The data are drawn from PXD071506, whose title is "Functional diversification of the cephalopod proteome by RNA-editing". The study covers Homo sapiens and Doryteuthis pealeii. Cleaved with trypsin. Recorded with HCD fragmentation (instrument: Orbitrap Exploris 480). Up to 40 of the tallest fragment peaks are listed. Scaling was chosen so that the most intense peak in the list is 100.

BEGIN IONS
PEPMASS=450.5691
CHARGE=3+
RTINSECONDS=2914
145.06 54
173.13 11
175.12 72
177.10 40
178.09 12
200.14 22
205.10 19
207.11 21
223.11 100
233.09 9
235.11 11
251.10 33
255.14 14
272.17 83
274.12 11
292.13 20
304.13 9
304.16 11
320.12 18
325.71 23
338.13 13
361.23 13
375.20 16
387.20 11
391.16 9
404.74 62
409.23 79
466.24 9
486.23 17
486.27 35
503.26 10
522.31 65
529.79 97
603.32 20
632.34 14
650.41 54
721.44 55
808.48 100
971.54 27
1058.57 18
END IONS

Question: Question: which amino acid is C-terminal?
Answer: It is arginine (R).

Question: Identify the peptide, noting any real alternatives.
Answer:
  SGFSYSAKIHPR | 99%

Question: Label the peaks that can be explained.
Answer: [(223.11, "int. SY-CO"), (808.48, "y7"), (529.79, "y9++"), (272.17, "y2"), (409.23, "y3"), (175.12, "y1"), (522.31, "y4"), (404.74, "y7++"), (721.44, "y6"), (145.06, "b2"), (650.41, "y5"), (177.10, "int. GF-CO"), (486.27, "y8++"), (251.10, "int. SY"), (971.54, "y8"), (325.71, "y5++"), (200.14, "int. AK"), (207.11, "int. FS-CO"), (292.13, "b3"), (603.32, "y10++"), (205.10, "int. GF"), (320.12, "int. SYS-H2O"), (1058.57, "y9"), (255.14, "y2-NH3"), (361.23, "y6++"), (338.13, "int. SYS"), (274.12, "b3-H2O"), (235.11, "int. FS"), (233.09, "int. SY-H2O")]

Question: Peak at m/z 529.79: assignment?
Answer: The m/z 529.79 peak is y9++, meaning the last 9 residues (SYSAKIHPR), charge 2+.

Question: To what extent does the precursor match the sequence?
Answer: Taking 450.5702 as the calculated m/z, the error equals -2.5 ppm.

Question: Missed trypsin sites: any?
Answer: Cleavage did not occur after K8; the total is 1.